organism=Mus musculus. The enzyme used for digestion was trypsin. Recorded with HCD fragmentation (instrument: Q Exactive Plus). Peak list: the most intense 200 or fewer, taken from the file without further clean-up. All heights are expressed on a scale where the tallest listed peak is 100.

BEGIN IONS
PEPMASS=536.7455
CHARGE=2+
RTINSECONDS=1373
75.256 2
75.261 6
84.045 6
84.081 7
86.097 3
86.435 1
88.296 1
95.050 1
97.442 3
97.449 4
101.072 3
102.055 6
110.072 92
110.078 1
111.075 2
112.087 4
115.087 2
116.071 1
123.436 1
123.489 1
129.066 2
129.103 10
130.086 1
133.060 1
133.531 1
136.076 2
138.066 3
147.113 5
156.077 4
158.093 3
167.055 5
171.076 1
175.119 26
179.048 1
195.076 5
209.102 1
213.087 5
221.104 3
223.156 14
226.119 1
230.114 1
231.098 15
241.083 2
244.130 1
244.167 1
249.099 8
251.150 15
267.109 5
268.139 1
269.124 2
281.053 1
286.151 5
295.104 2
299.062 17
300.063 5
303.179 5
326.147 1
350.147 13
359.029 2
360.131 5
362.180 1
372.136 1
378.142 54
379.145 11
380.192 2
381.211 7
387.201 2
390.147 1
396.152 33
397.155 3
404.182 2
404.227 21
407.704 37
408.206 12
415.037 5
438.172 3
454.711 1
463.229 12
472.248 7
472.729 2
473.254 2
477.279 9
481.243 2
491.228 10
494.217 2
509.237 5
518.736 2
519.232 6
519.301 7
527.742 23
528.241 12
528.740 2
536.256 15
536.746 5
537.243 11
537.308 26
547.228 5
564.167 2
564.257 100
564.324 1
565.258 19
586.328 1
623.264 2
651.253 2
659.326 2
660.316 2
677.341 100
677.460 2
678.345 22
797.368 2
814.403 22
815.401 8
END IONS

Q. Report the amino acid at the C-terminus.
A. R = arginine.

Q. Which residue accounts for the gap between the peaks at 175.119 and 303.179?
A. Taking the difference yields 128.060, in agreement with glutamine (Q), residue mass 128.059.

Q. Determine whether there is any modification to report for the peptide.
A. Modified: yes (carbamidomethylation on C5).

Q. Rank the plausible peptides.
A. EEHLC(+57.02)TQR (confident, 99%)

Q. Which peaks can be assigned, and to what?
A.
677.34,y5
564.26,y4
110.07,imm(H)
378.14,b3-H2O
407.70,y6^2
396.15,b3
175.12,y1
527.74,precursor-H2O^2
678.35,y5 M+1
814.40,y6
404.23,y3
565.26,y4 M+1
251.15,HL internal
231.10,a2
223.16,HL-CO internal
408.21,y6^2 M+1
528.24,precursor-H2O^2 M+1
379.15,b3-H2O M+1
491.23,b4-H2O
249.10,EH-H2O internal
815.40,y6 M+1
84.05,imm(E-H2O)
102.06,a1
303.18,y2
267.11,EH internal
547.23,y4-NH3
509.24,b4
536.75,precursor^2
286.15,y2-NH3
112.09,imm(R-NH3)
158.09,y1-NH3
397.16,b3 M+1
86.10,imm(L/I)
101.07,imm(Q)
651.25,b5-H2O
660.32,y5-NH3
111.08,imm(H) M+1
241.08,b2-H2O
380.19,EHL internal
387.20,y3-NH3
528.74,precursor-H2O^2 M+2
797.37,y6-NH3
481.24,a4
659.33,y5-H2O
230.11,TQ internal
372.14,C(+57.02)TQ-H2O internal
390.15,C(+57.02)TQ internal

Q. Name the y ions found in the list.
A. y1, y2, y3, y4, y5 and y6.

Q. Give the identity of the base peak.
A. The ion at m/z 677.341 is y5, corresponding to the last 5 residues (LCTQR), charge 1+.